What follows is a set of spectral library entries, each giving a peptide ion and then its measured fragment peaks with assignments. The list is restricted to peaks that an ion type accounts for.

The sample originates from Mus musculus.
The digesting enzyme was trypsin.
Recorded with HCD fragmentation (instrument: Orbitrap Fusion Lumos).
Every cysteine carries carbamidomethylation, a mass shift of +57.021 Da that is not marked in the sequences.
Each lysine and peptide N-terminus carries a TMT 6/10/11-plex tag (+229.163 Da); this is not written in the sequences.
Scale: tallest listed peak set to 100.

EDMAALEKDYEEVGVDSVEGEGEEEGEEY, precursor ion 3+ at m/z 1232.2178
136.08	15% Y immonium
159.08	25% int. EG-28
169.06	11% int. EG-18
182.08	26% y1
187.07	81% int. EG
230.17	100% intact tag
231.10	9% int. EE-28
241.08	61% int. EE-18
259.09	46% int. EE
293.11	38% y2-18
298.10	55% int. EGE-18
316.11	46% int. EGE
331.22	13% a1
359.21	19% b1
373.14	12% int. EGEG
445.16	12% int. EGEE
474.24	88% b2
605.28	33% b3
648.32	11% a4
673.87	15% b8^2
676.32	47% b4
731.39	82% b9^2
747.36	51% b5
812.92	29% b10^2
860.44	29% b6
877.44	76% b11^2
941.96	98% b12^2
989.48	32% b7
991.50	41% b13^2
1020.01	53% b14^2
1069.54	17% b15^2
1127.06	46% b16^2
1161.57	11% b17-18^2
1162.07	24% b17-17^2
1170.57	12% b17^2
1171.07	19% b17^2 iso1
1461.77	17% b9
Match probability: 0.99

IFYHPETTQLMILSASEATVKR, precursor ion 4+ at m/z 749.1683
110.07	42% H immonium
120.08	35% F immonium
136.08	33% Y immonium
175.12	22% y1
230.17	100% intact tag
315.26	11% a1
343.25	19% b1
393.23	19% y9^3
490.32	28% b2
508.78	18% b6^2
550.29	10% b7-18^2
645.88	16% y10^2
653.39	54% b3
670.35	9% int. PETTQL
673.85	12% b9^2
702.43	23% y11^2
730.39	15% b10^2
762.45	9% a4
767.94	22% y12^2
790.45	42% b4
888.52	11% y14^2
989.57	12% y16^2
1177.67	15% y9
1290.76	17% y10
1403.84	8% y11
1534.89	12% y12
Match probability: 0.99

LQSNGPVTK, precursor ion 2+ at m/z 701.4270
230.17	100% intact tag
269.12	3% int. NGP
315.26	9% a1
343.25	14% b1
376.28	29% y1
471.31	9% b2
477.32	10% y2
672.39	5% b4
673.45	10% y4
692.91	5% precursor-17^2
729.41	6% b5
730.47	6% y5
931.54	9% y7
Match probability: 0.99

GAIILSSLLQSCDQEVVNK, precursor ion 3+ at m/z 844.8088
133.04	5% C(cam) immonium
230.17	50% intact tag
242.15	7% int. LQ
244.09	7% int. DQ
248.07	8% int. SC
258.11	6% int. QE
276.07	6% int. CD
330.23	5% a2
358.23	18% b2
363.10	6% int. SCD
373.14	6% int. DQE
376.28	34% y1
404.12	7% int. CDQ
443.32	10% a3
471.31	52% b3
473.29	7% y2-17
490.32	70% y2
491.16	6% int. QSCD
533.17	4% int. CDQE
556.40	6% a4
584.40	100% b4
589.39	71% y3
688.46	37% y4
697.48	46% b5
766.50	15% b6-18
784.51	26% b6
799.49	4% y5-18
817.50	17% y5
853.54	66% b7-18
871.55	43% b7
928.53	9% y6-17
945.56	10% y6
956.64	7% a8
966.62	30% b8-18
984.63	29% b8
1060.58	9% y7
1097.71	21% b9
1220.62	8% y8
1225.77	9% b10
1307.65	12% y9
Match probability: 0.99

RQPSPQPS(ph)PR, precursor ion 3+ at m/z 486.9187
112.09	8% R-17 immonium
158.09	6% y1-17
175.12	28% y1
193.64	4% b1^2
226.12	8% int. QP
230.17	22% intact tag
249.16	4% b2-17^2
255.15	8% y2-17
257.67	7% b2^2
272.17	48% y2
340.71	4% b4-18^2
341.20	4% y3-98
349.71	12% b4^2
386.27	5% b1
398.24	4% b5^2
438.25	28% y4-98
454.26	100% precursor-98^3
462.27	37% b6^2
497.30	23% b2-17
510.79	4% b7^2
545.31	30% b8-98^2
663.36	23% y6-98
681.39	16% b4-17
750.39	3% y7-98
847.44	10% y8-98
895.53	5% a6
906.50	4% b6-17
923.53	9% b6
Match probability: 0.99